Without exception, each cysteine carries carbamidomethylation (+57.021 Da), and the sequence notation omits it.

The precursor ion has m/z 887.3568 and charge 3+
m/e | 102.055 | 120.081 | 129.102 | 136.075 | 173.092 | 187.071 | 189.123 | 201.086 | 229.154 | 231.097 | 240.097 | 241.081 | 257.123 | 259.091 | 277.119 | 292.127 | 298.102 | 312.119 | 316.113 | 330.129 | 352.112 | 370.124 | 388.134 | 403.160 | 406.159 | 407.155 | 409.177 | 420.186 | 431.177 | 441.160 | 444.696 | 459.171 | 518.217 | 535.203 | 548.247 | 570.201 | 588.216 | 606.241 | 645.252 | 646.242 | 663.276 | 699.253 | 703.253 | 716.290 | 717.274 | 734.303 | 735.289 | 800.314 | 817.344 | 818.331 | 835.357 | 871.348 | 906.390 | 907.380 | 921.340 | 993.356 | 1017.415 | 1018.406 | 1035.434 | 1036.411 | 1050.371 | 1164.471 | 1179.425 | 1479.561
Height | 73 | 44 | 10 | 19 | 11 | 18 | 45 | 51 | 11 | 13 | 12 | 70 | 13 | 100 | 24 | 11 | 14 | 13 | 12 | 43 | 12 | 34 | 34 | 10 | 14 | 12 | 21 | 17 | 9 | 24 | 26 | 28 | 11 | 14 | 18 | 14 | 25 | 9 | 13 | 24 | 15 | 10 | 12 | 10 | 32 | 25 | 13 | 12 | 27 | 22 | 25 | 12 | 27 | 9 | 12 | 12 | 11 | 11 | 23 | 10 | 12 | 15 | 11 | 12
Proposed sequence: QQYQDATAEEEGEFEEEAEEEVA (confidence 0.99)
Chemical formula: C110H158N26O51; Calculated mass: 2659.0569 Da; Precursor mass error: -3.1 ppm; Matched intensity: 57%; Protein match: Tubulin beta-4B chain (TUBB4B, P68371); Taxon: Homo sapiens
Peaks accounted for:
ion	m/z
imm E	102.055
imm F	120.081
imm Y	136.075
y2	189.123
b2-17	240.097
b2	257.123
int. EEG-18	298.102
int. AEE-18	312.119
int. EEG	316.113
int. AEE	330.129
int. EEE-18	370.124
int. EEE	388.134
b3-17	403.160
int. EFE	406.159
int. YQD	407.155
b3	420.186
int. TAEE	431.177
int. AEEE	459.171
int. EFEE	535.203
b4	548.247
b5-18	645.252
b5-17	646.242
b5	663.276
b6-18	716.290
b6-17	717.274
b6	734.303
b7-18	817.344
b7-17	818.331
b7	835.357
b8	906.390
b9-18	1017.415
b9-17	1018.406
b9	1035.434
b10	1164.471
b13	1479.561

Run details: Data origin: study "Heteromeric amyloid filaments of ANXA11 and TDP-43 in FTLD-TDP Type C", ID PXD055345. The sample derives from Homo sapiens. The sample: material: prefrontal cortex, sarkosyl-insoluble filament extract; clinical group: FTLD-TDP type C; extract: sarkosyl-insoluble, chymotrypsin digest; fraction: 5. Proteolysis: chymotrypsin. How were the spectra acquired? On Q Exactive Plus, using HCD.